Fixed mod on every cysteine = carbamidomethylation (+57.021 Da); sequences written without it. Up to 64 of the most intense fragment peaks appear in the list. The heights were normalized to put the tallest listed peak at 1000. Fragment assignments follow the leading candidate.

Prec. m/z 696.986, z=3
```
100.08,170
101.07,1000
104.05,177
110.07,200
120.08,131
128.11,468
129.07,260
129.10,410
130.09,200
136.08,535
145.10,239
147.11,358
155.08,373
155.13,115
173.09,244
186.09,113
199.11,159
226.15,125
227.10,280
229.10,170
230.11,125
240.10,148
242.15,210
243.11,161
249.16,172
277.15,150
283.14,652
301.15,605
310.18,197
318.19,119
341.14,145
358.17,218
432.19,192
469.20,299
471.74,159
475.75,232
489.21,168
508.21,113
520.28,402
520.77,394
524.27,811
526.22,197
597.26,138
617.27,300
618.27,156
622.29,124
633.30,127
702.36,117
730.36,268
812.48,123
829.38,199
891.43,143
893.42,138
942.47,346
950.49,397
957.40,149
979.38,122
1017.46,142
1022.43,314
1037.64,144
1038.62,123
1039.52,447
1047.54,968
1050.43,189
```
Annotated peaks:
147.11: y1 +K
310.18: y2 +Y
942.47: y7
471.74: y7²⁺
1039.52: y8 +P
520.28: y8²⁺
829.38: y15²⁺
173.09: b2 +AT
301.15: b3 +Q
432.19: b4 +M
979.38: b10
1050.43: b11 +A
129.10: y1-H2O
130.09: y1-NH3
155.08: b2-H2O
283.14: b3-H2O
145.10: a2
1022.43: a11
243.11: internal GGQ
489.21: internal PPMY
617.27: internal PPMYQ
633.30: internal PMYQL
730.36: internal PPMYQL
101.07: Imm-Q
104.05: Imm-M
136.08: Imm-Y
First choice: ATQMPEGGQGAPPMYQLYK plus a sodium ion in place of a proton (+21.982 Da), site not determined, 0.40
Neutral mass: 2087.936 Da

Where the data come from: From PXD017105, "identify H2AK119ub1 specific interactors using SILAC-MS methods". Taxonomy: Homo sapiens. Experimental condition: strain: HEK293T; material: nuclear extract pull-down; extract: mononucleosome pull-down, in-gel digest; bait: H2AK119ub1 mononucleosome and unmodified H2A mononucleosome mixed. Proteins were subjected to digestion with trypsin. How were the spectra acquired? On Q Exactive, using HCD.